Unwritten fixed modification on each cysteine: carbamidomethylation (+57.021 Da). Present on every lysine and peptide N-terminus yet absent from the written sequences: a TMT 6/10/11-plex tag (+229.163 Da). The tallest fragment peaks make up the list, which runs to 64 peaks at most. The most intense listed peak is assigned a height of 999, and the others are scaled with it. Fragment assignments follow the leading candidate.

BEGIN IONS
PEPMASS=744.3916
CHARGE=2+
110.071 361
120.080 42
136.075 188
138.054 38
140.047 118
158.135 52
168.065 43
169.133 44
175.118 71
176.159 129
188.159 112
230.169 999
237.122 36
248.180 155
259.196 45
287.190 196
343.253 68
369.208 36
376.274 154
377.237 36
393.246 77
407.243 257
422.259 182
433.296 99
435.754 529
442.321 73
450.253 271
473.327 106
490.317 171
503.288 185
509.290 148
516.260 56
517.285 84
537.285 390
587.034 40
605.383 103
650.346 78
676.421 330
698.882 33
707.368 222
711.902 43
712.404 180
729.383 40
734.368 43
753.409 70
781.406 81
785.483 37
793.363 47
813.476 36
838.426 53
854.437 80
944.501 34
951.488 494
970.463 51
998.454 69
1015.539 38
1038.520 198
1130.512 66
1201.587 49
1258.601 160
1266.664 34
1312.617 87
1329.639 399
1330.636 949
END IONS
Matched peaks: 120.080 = immonium F, 136.075 = immonium Y, 230.169 = intact tag, 259.196 = a1, 287.190 = b1, 376.274 = y1, 422.259 = a2, 433.296 = y2, 450.253 = b2, 490.317 = y3, 509.290 = a3, 537.285 = b3, 650.346 = y4, 707.368 = y5, 753.409 = a5, 781.406 = b5, 838.426 = b6, 854.437 = y6, 951.488 = y7, 970.463 = a7, 998.454 = b7, 1038.520 = y8, 1201.587 = y9
Sequence: GYSPFGCGGK
Conf.: near certain, 99%
Modified residues: only the fixed ones
Molecular formula: C61[13C]8H104N14[15N]2O18S
Calculated mass: 1486.7644 Da
Precursor mass error: +2.8 ppm
Cleavages seen: 9 of 9
Taxon: Nematostella vectensis
Residues the ladder does not order: none

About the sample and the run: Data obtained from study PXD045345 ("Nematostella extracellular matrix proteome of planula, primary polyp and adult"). The sample derives from Nematostella vectensis. Sample conditions: material: decellularized mesoglea (extracellular matrix). Digestion enzyme: trypsin. Instrument used: Q Exactive.